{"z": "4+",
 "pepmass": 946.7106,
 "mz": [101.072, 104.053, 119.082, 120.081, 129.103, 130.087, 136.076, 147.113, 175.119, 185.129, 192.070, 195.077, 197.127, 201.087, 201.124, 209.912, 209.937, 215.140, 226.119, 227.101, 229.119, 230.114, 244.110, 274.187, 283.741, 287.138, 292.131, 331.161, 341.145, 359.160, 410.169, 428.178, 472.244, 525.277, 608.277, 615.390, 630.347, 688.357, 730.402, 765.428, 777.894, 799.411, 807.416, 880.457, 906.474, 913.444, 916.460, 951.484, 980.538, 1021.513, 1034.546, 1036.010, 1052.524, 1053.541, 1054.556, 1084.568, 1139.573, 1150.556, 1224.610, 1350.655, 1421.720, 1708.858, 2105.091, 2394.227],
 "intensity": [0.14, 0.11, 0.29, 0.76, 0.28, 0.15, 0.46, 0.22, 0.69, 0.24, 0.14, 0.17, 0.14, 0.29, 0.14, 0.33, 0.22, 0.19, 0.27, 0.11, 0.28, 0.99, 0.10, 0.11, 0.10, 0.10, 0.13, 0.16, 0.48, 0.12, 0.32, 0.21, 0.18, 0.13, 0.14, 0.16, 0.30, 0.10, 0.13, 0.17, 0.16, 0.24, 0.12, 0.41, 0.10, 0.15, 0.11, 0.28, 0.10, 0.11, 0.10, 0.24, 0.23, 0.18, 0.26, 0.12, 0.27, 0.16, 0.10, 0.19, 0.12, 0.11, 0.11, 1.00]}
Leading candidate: ITEQEMEGVPHHLIDILDPQDSFSTADYQSLVR, 90%
Modifications: none | Chemical formula: C165H255N43O57S | Monoisotopic mass: 3782.8098 Da | Mass error: +0.9 ppm | Share of listed intensity explained: 37% | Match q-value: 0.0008 | From protein: tRNA dimethylallyltransferase (miaA, O31795) | Location: 53-85 | Species: Bacillus subtilis | Residues whose order the peaks leave open: I1-T2, E3-Q4, E5-D18, P19-F23, Y28-L31
Peak annotations:
| m/z | ion |
|---|---|
| 175.119 | y1+ |
| 274.187 | y2+ |
| 765.428 | y6+ |
| 880.457 | y7+ |
| 951.484 | y8+ |
| 1052.524 | y9+ |
| 1139.573 | y10+ |
| 215.140 | b2+ |
| 472.244 | b4+ |
| 1036.010 | b18++ |
| 1034.546 | y9-H2O+ |
| 197.127 | b2-H2O+ |
| 913.444 | b16-NH3++ |
| 341.145 | int DPQ |
| 359.160 | int TEQ |
| 428.178 | int PQDS |
| 101.072 | immonium Q |
| 104.053 | immonium M |
| 120.081 | immonium F |
| 136.076 | immonium Y |

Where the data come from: Taxon: Bacillus subtilis subsp. subtilis str. 168. The sample: strain: 168. The digest was prepared with trypsin. The peptides were measured on Q Exactive.